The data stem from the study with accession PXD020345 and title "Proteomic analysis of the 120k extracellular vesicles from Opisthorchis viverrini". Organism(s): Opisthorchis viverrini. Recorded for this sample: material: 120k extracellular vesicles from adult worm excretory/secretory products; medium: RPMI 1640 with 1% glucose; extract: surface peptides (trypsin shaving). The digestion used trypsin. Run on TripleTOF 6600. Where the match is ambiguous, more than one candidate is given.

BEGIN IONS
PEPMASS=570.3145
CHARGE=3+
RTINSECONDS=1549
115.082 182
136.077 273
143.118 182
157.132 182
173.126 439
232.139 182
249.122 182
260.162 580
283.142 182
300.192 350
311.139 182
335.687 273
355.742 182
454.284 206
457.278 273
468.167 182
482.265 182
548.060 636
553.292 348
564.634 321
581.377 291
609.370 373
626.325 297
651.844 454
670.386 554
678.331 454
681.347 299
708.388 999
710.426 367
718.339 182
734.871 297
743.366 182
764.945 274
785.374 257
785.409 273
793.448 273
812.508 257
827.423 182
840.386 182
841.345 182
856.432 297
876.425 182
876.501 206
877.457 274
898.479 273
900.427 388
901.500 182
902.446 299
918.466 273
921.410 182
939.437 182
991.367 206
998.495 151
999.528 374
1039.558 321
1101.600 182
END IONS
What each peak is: [(232.139, "y2"), (335.687, "y6++"), (898.479, "y8"), (999.528, "y9"), (609.370, "b5"), (710.426, "b6"), (1039.558, "b9"), (793.448, "b7-H2O"), (581.377, "a5"), (564.634, "p-NH3+++")]
Best hit: RLEPLTTLDSTHIGR
Assignment confidence: probable, 90%
Molecular formula: C73H125N23O24
Explained intensity: 19%
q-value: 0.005
Species: Opisthorchis viverrini
Stretches of unproven order: R1-L5, L8-D9, S10-I13, G14-R15